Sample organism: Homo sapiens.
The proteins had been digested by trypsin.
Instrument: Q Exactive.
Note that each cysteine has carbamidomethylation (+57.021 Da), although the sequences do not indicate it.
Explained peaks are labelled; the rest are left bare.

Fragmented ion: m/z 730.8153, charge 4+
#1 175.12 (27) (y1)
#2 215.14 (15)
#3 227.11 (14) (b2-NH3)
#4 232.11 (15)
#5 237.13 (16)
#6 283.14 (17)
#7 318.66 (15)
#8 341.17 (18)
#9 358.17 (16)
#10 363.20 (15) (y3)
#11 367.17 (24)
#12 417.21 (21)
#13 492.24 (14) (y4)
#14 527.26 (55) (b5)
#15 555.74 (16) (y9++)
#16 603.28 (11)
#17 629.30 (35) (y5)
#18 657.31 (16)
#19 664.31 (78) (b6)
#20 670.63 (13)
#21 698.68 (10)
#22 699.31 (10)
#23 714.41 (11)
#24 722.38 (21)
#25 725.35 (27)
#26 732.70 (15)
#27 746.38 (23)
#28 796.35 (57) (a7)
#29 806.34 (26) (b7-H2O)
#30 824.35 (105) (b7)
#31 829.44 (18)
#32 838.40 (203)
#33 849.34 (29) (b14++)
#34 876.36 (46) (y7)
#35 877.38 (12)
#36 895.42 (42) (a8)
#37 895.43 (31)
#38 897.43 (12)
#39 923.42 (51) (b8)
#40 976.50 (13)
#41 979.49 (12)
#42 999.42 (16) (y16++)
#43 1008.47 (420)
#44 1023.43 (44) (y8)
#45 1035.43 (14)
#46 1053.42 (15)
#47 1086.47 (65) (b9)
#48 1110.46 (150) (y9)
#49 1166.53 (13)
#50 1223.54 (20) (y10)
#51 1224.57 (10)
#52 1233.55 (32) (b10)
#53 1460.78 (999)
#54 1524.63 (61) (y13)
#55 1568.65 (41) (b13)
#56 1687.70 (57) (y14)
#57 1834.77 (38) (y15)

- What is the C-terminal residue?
  Arginine (R)

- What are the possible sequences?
    SRPAN(deam)HCVYFYGDEISFSCHETSR (0.95)

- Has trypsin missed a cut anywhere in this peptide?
  The peptide contains none.